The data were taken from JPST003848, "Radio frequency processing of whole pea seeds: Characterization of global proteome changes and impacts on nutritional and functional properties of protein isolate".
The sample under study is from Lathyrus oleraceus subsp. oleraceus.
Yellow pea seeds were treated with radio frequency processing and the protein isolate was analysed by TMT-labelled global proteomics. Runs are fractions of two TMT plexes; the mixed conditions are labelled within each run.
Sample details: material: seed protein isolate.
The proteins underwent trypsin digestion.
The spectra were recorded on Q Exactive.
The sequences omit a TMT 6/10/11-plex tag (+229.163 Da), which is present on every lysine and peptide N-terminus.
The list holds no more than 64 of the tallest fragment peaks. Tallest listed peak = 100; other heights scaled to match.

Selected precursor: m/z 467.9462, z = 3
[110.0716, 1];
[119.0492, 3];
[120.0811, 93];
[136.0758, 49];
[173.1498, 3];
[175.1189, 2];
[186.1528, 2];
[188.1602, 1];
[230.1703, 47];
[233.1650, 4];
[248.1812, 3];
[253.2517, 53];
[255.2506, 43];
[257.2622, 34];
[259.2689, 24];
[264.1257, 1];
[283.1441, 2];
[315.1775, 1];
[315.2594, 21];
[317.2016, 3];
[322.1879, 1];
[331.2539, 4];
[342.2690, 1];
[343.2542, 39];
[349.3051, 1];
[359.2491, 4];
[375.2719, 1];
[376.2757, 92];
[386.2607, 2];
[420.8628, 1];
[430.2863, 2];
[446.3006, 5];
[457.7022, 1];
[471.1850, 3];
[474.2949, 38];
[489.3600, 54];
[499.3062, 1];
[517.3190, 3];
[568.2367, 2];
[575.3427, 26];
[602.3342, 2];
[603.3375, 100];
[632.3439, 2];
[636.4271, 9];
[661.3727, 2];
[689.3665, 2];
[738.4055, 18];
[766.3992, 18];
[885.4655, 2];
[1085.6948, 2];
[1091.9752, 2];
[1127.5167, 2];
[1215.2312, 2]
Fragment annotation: 376.28 y1, 489.36 y2, 636.43 y3, 343.25 b1, 474.29 b2, 603.34 b3, 766.40 b4, 359.25 y1-NH3, 315.26 a1, 446.30 a2, 575.34 a3, 738.41 a4, 120.08 imm. F, 136.08 imm. Y, 230.17 intact tag
Peptide: IMEYFIK
Probability correct: 99%
Elemental formula: C62[13C]8H110N10[15N]2O15S; Monoisotopic mass: 1400.8143 Da; Mass error: +1.7 ppm; Explained intensity: 73%; Backbone bonds with an ion: 6 of 6; Protein's organism: Pisum sativum; Neutral mass: 1400.817 Da; Order not shown by the fragments: none